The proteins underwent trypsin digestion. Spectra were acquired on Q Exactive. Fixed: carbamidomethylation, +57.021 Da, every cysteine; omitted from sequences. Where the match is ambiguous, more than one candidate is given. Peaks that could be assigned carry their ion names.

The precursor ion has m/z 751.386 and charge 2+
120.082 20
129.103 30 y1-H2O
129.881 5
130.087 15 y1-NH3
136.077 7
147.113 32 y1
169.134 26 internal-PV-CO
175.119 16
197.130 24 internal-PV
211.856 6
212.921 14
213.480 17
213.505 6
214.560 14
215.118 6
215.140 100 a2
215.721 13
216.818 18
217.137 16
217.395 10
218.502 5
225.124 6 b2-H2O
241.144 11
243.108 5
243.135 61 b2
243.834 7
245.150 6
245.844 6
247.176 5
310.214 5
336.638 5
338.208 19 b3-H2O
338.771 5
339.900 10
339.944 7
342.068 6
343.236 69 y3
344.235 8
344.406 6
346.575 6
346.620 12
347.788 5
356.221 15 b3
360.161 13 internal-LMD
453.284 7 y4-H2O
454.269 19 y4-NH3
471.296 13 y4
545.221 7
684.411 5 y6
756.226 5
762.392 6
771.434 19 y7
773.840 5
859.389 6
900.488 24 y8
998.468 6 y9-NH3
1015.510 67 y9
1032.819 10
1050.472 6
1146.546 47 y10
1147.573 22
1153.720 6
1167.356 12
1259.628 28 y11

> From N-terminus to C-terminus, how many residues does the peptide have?
A total of 13 residues.

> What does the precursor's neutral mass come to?
Computed: 1500.757 Da. Method: (m/z − 1.00728) × 2.

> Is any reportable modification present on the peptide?
No modification to report.

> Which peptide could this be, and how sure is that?
EILMDESNVQPVK
Confidence: near certain, 99%

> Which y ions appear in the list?
y1, y3, y4, y6, y7, y8, y9, y10 and y11.